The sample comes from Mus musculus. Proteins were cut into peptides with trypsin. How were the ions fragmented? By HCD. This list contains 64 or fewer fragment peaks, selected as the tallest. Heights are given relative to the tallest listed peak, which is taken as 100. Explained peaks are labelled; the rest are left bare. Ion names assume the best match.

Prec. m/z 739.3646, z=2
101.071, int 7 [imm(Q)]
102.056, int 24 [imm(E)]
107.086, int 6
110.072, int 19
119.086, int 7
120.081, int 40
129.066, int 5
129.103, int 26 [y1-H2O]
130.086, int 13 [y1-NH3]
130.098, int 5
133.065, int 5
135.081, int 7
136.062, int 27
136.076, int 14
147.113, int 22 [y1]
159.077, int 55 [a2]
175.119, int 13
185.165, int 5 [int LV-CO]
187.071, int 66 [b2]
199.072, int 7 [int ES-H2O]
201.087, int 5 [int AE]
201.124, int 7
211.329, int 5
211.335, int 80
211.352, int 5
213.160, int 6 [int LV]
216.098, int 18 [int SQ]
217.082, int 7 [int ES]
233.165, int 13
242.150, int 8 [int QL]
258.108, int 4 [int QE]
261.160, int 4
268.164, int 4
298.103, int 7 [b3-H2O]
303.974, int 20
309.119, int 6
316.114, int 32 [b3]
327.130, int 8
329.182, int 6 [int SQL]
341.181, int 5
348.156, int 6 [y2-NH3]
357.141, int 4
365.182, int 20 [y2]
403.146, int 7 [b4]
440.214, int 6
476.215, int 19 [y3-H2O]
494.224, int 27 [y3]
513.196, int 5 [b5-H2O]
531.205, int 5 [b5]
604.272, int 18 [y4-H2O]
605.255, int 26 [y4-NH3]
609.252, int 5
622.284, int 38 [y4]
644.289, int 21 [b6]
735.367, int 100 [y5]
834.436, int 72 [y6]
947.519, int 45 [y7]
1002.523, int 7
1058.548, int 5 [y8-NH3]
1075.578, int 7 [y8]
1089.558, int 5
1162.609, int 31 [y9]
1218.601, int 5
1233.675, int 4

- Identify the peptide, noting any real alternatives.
  DAESQLVLQEW[Dioxidation]K (0.90)